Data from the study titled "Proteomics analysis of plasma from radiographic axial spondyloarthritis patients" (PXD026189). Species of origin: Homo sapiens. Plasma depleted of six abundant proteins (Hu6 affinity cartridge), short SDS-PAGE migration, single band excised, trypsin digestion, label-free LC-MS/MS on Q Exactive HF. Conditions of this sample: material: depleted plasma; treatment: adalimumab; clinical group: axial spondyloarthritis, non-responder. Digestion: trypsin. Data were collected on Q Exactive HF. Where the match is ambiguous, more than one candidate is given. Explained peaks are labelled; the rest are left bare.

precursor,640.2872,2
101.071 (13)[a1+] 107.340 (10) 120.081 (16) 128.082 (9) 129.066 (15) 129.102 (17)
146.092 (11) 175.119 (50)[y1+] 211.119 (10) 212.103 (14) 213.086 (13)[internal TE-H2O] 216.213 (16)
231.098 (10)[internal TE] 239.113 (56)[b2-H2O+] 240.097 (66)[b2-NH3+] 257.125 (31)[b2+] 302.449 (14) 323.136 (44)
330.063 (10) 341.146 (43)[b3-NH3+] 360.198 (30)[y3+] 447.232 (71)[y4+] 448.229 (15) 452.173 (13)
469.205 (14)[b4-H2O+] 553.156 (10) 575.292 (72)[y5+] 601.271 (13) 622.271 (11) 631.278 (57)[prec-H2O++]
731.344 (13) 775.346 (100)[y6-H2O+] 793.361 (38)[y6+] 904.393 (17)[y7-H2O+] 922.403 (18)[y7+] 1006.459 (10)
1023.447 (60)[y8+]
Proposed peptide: QQTEW[Dioxidation]QSGQR (confidence 0.90)
Calculated mass: 1278.5589 Da | Share of listed intensity explained: 74% | Bond coverage: 7 of 9 | Protein: Apolipoprotein E (APOE, P02649) | Position in protein: 34-43 | Protein's organism: Homo sapiens | Residues the ladder does not order: G8-Q9